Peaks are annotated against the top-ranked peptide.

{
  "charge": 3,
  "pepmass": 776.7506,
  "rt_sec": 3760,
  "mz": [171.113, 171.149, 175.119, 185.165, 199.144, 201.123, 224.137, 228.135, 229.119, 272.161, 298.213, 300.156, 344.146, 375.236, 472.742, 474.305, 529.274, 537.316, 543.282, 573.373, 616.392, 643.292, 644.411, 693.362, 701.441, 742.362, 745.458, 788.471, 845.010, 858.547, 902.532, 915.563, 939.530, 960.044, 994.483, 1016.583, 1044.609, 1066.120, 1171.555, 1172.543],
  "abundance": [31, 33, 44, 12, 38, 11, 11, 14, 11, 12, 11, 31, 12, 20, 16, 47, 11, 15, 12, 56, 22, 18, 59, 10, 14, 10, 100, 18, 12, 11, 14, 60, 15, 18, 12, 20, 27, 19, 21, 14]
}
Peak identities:
175.119: y1 +R
375.236: y3 +TV
474.305: y4 +V
573.373: y5 +V
644.411: y6 +A
745.458: y7 +T
858.547: y8 +L
915.563: y9 +G
1044.609: y10 +E
171.113: b2 +VA
300.156: b3 +E
643.292: b6 +DDI
742.362: b7 +V
1171.555: b11
272.161: a3
171.149: int(VV-28)
199.144: int(VV)
201.123: int(VT)
229.119: int(DI)
344.146: int(DDI)
Suggested sequence: VAEDDIVKDDALEGLTAVVTVR (0.99)
Mods: none
Molecular formula: C100H170N26O37
Precursor error: +3.4 ppm
Explained intensity: 69%
Cleavages seen: 14 of 21
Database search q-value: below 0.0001
From protein: DNA topoisomerase (ATP-hydrolyzing) (OGH68_27810, A0ABY6IFD4)
Residues: 361-382
Protein's organism: Streptomyces peucetius
Order not fixed by the main ion series: V1-A2, D4-I6, K8-A11, T20-V21

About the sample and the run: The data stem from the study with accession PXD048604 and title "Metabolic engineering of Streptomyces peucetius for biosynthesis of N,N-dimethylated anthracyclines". Taxon: Streptomyces peucetius subsp. caesius. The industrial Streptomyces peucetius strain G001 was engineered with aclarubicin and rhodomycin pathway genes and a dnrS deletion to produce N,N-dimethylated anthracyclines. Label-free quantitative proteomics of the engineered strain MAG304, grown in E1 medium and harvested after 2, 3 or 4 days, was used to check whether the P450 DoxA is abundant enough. The enzyme used for digestion was trypsin. Instrument: Q Exactive HF, HCD.